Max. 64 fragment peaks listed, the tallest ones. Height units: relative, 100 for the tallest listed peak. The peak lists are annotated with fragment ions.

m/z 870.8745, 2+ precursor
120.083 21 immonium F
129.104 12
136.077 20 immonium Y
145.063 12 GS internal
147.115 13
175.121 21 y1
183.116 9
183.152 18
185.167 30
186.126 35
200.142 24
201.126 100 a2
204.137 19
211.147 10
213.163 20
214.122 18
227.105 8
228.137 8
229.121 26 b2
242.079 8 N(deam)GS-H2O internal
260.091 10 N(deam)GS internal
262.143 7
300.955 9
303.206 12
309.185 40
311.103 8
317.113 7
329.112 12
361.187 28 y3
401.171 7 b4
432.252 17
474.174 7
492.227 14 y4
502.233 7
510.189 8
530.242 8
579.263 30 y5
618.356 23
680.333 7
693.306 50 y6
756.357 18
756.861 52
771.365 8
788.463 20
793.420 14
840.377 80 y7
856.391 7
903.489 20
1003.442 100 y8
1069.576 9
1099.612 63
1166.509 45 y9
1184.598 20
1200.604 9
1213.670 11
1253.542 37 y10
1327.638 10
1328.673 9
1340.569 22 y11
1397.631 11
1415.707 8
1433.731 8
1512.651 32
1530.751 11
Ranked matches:
- DLN(deam)GSSYYFNSMGER (confidence 0.98)
PTMs: deamidation on N3
Calculated mass: 1739.7097 Da
Precursor error: +14.2 ppm
Cleavages seen: 11 of 14
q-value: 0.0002
Protein: dextransucrase (KIJ07_01180, A0ABS7V231)
Neutral mass: 1739.734 Da
Order not shown by the fragments: D1-L2, N3-G4, G13-E14

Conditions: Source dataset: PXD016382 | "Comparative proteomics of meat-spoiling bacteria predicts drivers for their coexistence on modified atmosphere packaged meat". The digest was prepared with trypsin. The spectra come from Q Exactive HF-X, and fragmentation was by HCD.